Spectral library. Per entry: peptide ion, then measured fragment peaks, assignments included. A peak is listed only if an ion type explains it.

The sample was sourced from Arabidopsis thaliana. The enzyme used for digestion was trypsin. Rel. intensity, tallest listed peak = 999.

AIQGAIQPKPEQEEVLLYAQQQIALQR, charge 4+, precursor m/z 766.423
157.134 477 a2
175.119 273 y1
186.087 108 int. QG
199.181 216 int. LL-CO
200.103 110 int. AQ
213.159 106 int. VL
226.156 158 int. PK
227.177 98 int. LL
235.108 129 int. YA
242.150 149 int. IQ
257.125 237 int. QQ
277.156 95 int. LY
303.176 240 y2
313.188 284 b3
353.182 116 b4-NH3
370.209 202 b4
416.262 415 y3
441.246 275 b5
487.298 999 y4
498.269 176 int. QQQI
554.331 160 b6
580.307 80 int. PKPEQ
600.384 645 y5
682.385 253 b7
711.415 61 y6-NH3
728.442 750 y6
760.395 646 b14^2
809.925 852 b15^2
839.468 264 y7-NH3
856.500 898 y7
866.471 409 b16^2
967.528 220 y8-NH3
984.558 639 y8
1038.571 185 y9-NH3
1218.657 467 y10
1331.741 237 y11
Conf.: 99%

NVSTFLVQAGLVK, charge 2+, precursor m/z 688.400
147.113 47 y1
186.124 999 a2
197.091 57 b2-NH3
214.118 430 b2
246.182 45 y2
283.140 96 b3-H2O
341.218 48 int. LVQ
384.188 59 b4-H2O
416.288 130 y4
487.321 181 y5
598.360 87 y6-NH3
615.383 157 y6
714.447 275 y7
827.539 286 y8
974.600 318 y9
1075.652 324 y10
1162.683 979 y11
Conf.: 99%

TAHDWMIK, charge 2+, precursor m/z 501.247
145.097 243 a2
147.112 355 y1
173.091 36 b2
181.107 119 int. AH-CO
209.101 231 int. AH
253.092 213 int. HD
260.195 193 y2
302.111 125 int. DW
310.150 96 b3
318.126 31 int. WM
324.126 18 int. AHD
391.233 41 y3
415.203 999 y6^2
425.175 192 b4
433.152 88 int. DWM
439.173 149 int. HDW
450.722 232 y7^2
492.242 36 prec-H2O^2
570.212 231 int. HDWM
577.314 134 y4
611.253 241 b5
692.344 304 y5
714.301 45 a6
724.285 47 b6-H2O
742.296 329 b6
829.396 338 y6
900.429 36 y7
Conf.: 99%